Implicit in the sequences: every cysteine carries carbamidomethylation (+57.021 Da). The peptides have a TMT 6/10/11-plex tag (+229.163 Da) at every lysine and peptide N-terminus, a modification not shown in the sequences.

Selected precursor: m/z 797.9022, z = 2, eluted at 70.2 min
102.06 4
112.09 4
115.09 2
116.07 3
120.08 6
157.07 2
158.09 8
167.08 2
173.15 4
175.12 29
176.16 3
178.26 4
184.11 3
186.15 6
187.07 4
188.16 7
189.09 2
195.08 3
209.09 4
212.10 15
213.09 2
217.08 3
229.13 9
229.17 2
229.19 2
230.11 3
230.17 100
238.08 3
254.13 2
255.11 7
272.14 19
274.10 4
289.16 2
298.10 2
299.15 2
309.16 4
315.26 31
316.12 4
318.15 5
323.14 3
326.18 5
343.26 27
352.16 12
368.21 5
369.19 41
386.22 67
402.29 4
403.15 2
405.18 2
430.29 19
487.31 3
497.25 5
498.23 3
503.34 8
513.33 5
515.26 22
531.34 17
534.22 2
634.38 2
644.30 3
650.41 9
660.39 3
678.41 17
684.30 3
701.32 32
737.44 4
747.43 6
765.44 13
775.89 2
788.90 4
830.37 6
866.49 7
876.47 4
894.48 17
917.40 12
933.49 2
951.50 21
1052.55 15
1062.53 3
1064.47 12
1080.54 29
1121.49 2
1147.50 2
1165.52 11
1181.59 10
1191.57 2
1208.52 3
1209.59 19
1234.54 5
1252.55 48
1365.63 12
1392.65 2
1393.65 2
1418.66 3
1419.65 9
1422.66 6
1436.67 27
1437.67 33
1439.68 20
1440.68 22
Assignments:
mz,ion
175.12,y1
289.16,y2
386.22,y3
515.26,y4
644.30,y5
701.32,y6
830.37,y7
917.40,y8
1064.47,y9
1165.52,y10
1252.55,y11
343.26,b1
430.29,b2
531.34,b3
678.41,b4
765.44,b5
894.48,b6
951.50,b7
1080.54,b8
1209.59,b9
158.09,y1-NH3
272.14,y2-NH3
368.21,y3-H2O
369.19,y3-NH3
497.25,y4-H2O
498.23,y4-NH3
684.30,y6-NH3
1147.50,y10-H2O
1234.54,y11-H2O
513.33,b3-H2O
660.39,b4-H2O
747.43,b5-H2O
876.47,b6-H2O
933.49,b7-H2O
1062.53,b8-H2O
1191.57,b9-H2O
315.26,a1
402.29,a2
503.34,a3
650.41,a4
737.44,a5
866.49,a6
1052.55,a8
1181.59,a9
788.90,precursor-H2O++
184.11,internal PN-CO
187.07,internal EG
189.09,internal ST
212.10,internal PN
217.08,internal SE
274.10,internal SEG
298.10,internal EGE-H2O
316.12,internal EGE
403.15,internal SEGE
102.06,immonium E
112.09,immonium R-NH3
120.08,immonium F
230.17,cleaved tag
Peptide call: ISTFSEGEEPNR
Estimated probability: 0.99
Monoisotopic mass: 1593.7838 Da | Source protein: RNA-binding protein KhpB (khpB, B8G0L4) | Order not shown by the fragments: none

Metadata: In terms of species, the sample is from Desulfitobacterium hafniense DCB-2. Experimental condition: strain: DCB-2; material: cells; extract: OFF-Gel peptide fraction; fraction: 01. The proteins underwent trypsin digestion. MS/MS on Orbitrap Fusion Lumos, fragmentation by HCD.